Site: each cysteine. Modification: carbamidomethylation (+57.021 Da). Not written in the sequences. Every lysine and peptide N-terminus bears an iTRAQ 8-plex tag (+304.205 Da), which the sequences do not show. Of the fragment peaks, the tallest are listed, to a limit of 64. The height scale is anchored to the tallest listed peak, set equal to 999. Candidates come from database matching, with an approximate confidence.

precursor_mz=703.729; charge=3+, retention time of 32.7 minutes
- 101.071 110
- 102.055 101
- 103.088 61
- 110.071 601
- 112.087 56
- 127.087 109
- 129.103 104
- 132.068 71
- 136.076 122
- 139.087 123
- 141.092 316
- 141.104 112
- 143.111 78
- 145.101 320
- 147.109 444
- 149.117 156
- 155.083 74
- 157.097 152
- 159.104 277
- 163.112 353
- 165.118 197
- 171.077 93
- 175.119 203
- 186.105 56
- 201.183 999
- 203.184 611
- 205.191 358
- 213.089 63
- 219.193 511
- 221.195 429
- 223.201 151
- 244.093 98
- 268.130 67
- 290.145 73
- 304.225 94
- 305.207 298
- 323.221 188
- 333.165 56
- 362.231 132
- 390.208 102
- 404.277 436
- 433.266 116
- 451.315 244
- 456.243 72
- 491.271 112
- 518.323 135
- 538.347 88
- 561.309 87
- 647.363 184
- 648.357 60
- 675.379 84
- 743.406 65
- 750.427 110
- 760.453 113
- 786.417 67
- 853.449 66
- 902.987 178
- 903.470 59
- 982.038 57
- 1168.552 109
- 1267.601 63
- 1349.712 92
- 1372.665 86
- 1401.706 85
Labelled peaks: 404.277 [b1], 451.315 [y1], 647.363 [b3], 518.323 [b2], 760.453 [b4], 750.427 [y4], 102.055 [E immonium], 1349.712 [y9], 538.347 [y2], 561.309 [y7^2], 786.417 [b11^2], 853.449 [y12^2], 112.087 [R-NH3 immonium]
Suggested sequence: VNEIVETNRPDSK [0.99]
Modified residues: only the fixed ones
Monoisotopic mass: 2108.1687 Da
Protein: 26S proteasome non-ATPase regulatory subunit 6 (PSMD6, A0A8C2XSX9)
Residues whose order the peaks leave open: V5-E6, T7-R9, P10-D11

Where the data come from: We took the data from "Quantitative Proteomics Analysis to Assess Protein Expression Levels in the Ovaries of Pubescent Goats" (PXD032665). Sampled organism(s): Capra hircus. Sample details: strain: Anhui white goat; material: ovary; itraq mix: prepubertal and pubertal ovaries. The peptides come from proteins digested with trypsin. MS/MS acquired on Q Exactive HF.